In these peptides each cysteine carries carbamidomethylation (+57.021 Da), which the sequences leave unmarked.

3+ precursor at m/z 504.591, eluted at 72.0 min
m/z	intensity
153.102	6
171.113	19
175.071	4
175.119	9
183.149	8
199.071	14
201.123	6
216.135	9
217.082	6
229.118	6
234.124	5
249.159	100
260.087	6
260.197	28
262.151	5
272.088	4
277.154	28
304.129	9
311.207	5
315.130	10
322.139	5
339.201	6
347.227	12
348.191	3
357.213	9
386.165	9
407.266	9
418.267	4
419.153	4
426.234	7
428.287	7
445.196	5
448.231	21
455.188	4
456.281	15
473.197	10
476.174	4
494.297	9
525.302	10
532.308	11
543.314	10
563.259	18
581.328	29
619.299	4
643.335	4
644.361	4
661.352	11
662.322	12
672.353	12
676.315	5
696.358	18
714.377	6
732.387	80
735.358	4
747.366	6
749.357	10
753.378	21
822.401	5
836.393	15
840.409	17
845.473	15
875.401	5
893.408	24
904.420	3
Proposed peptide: KVEVSESGDSSFIK
Chance of being right: 99%
Modified residues: none
Theoretical neutral mass: 1510.7515 Da
Explained intensity: 30%
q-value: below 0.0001
Protein match: DNA-directed RNA polymerase subunit beta' (rpoC, Q9HWC9)
Position in protein: 1263-1276
Species: Pseudomonas aeruginosa
Precursor neutral mass: 1510.751 Da
Order not fixed by the main ion series: K1-E3, I13-K14
Ion assignments:
581.328  y5
260.197  y2
753.378  y7
696.358  y6
840.409  y8
456.281  b4
672.353  b6
525.302  b5-H2O
543.314  b5
407.266  y3
357.213  b3
304.129  internal SSF-H2O
494.297  y4
428.287  a4
339.201  b3-H2O
260.087  internal SGD
322.139  internal SSF
822.401  y8-H2O
445.196  internal EVSE
644.361  a6
Likely co-fragmented peptide: YLAENASKL, charge 2, m/z 504.77; its peaks: b2 277.154, y3 347.227, b3 348.191, y4 418.267, y5 532.308, y6 661.352, y7 732.387, y8 845.473

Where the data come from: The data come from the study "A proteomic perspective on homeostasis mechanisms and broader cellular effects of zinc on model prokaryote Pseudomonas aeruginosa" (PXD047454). The sample originates from Pseudomonas aeruginosa PAO1. Sample details: material: cells; medium: M9 minimal medium; time: 16 h (mid-log phase). Enzyme used for proteolysis: trypsin. Instrument: Q Exactive.